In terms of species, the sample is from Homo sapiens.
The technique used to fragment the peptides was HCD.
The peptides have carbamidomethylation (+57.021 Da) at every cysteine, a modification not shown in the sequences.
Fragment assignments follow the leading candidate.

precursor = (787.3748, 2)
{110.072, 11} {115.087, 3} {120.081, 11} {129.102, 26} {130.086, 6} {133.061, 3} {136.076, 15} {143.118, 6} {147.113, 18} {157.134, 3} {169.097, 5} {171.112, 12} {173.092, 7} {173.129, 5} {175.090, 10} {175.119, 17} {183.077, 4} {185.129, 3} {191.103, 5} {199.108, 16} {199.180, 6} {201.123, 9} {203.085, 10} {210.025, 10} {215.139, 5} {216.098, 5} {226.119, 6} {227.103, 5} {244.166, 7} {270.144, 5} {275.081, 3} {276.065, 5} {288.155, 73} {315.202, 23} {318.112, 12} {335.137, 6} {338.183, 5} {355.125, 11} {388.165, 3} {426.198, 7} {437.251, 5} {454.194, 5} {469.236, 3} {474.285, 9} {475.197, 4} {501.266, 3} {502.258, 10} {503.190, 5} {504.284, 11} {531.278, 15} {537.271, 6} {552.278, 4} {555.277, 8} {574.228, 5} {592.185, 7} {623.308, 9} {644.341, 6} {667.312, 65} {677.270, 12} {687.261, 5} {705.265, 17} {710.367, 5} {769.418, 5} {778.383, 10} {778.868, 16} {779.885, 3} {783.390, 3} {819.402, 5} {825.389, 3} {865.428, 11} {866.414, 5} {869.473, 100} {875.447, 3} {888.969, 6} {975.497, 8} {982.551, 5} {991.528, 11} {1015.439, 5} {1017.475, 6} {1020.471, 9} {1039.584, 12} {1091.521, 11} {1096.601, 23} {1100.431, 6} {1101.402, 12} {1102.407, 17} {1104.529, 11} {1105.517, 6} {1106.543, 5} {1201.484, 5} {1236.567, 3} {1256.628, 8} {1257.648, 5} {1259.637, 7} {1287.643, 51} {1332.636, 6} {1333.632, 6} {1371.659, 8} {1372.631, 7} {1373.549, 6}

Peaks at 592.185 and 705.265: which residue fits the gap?
Taking the difference yields 113.080, in agreement with leucine or isoleucine (L/I), residue mass 113.084.

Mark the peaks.
y1-H2O: 129.102
y1-NH3: 130.086
y1: 147.113
a2: 175.090
y2-NH3: 201.123
b2: 203.085
internal CGG: 275.081
y3: 315.202
b3: 318.112
internal CGGL: 388.165
y5: 531.278
internal PQISQ(deam): 555.277
b6: 592.185
a7: 677.270
b7-H2O: 687.261
b7: 705.265
y8: 869.473
y9: 982.551
y10: 1039.584
y11: 1096.601
y12: 1256.628
y13: 1371.659

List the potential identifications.
MADCGGLPQISQ(deam)PAK
Estimated confidence: very high
Other candidates: none close

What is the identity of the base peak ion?
m/z 869.473 is assigned as y8, that is, the last 8 residues (PQISQPAK), charge 1+.

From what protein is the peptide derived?
Protein NDRG1 (NDRG1, Q92597), residues 286 to 300.